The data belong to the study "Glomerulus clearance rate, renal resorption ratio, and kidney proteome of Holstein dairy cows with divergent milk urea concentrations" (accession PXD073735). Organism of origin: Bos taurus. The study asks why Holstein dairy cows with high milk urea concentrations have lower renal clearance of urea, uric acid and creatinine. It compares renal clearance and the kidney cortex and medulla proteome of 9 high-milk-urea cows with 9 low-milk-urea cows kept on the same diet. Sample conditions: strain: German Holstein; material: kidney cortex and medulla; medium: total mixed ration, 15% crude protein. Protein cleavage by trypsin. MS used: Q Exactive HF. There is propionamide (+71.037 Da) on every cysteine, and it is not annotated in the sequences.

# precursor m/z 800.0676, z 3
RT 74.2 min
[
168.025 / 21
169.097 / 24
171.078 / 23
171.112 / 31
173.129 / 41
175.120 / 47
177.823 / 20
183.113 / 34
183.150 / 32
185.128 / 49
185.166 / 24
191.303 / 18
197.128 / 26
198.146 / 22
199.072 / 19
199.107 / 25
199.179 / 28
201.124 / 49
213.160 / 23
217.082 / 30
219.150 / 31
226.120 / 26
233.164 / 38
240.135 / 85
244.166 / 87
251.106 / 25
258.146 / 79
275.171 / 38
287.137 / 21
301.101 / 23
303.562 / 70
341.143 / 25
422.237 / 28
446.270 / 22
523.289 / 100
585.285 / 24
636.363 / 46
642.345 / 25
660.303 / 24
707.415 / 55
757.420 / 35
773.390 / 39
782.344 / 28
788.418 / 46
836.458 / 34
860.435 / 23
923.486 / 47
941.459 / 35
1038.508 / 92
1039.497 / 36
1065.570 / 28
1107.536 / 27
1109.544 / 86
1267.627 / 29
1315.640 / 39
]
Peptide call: GSLLGCSIDITSAADSEAITFQK
Assignment confidence: 0.99
Mods: only the fixed ones; Formula: C102H168N26O38S; Calculated monoisotopic mass: 2397.1734 Da; Mass error: +3.2 ppm; Share of listed intensity explained: 34%; Bonds covered: 11 of 22; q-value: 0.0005; Source protein: Calpain-2 catalytic subunit (CAPN2, Q27971); Neutral mass: 2397.181 Da; Order not fixed by the main ion series: G1-L3, L4-T11, S12-A13, Q22-K23
Peak annotations: y4 at 523.289; y9 at 1038.508; y10 at 1109.544; b3-H2O at 240.135; b3 at 258.146; y6 at 707.415; y8 at 923.486; y5 at 636.363; y2 at 275.171; y7 at 836.458; y12 at 1267.627; y3 at 422.237